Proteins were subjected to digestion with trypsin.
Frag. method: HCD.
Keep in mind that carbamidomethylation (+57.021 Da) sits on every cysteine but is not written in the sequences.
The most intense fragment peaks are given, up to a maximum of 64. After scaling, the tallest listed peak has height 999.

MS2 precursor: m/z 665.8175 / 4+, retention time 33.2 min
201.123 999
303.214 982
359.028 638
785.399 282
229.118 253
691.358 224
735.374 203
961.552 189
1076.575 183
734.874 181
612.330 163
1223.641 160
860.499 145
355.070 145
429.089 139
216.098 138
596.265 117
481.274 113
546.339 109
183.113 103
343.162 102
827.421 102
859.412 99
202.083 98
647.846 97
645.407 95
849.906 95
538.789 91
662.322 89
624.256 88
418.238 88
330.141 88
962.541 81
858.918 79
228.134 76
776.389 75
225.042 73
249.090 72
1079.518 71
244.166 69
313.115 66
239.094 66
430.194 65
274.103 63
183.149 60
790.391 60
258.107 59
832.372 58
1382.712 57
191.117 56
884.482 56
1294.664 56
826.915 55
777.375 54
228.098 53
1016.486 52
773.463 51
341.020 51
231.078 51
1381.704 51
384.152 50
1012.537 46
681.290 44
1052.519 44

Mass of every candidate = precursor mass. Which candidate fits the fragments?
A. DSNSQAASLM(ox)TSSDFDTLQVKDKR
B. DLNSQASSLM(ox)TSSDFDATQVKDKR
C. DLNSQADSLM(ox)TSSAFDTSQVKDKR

Answer: C
b and y ions matched in the spectrum: 5 for A, 9 for B and 23 for C.

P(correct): 99%
Fragment assignments: 303.214 y2; 418.238 y3; 546.339 y4; 645.407 y5; 773.463 y6; 860.499 y7; 961.552 y8; 481.274 y8(2+); 1076.575 y9; 538.789 y9(2+); 1223.641 y10; 612.330 y10(2+); 1294.664 y11; 647.846 y11(2+); 1381.704 y12; 691.358 y12(2+); 734.874 y13(2+); 785.399 y14(2+); 858.918 y15(2+); 1016.486 y18(2+); 229.118 b2; 343.162 b3; 430.194 b4; 776.389 y14-H2O(2+); 826.915 y15-CH4SO(2+); 849.906 y15-H2O(2+); 201.123 a2; 202.083 NS internal; 216.098 SQ internal; 228.134 LN internal; 231.078 M(ox)T-H2O internal; 249.090 M(ox)T internal; 274.103 ADS internal; 330.141 NSQ internal; 735.374 y13(2+) 13C; 827.421 y15-CH4SO(2+) 13C; 859.412 y15(2+) 13C; 1382.712 y12 13C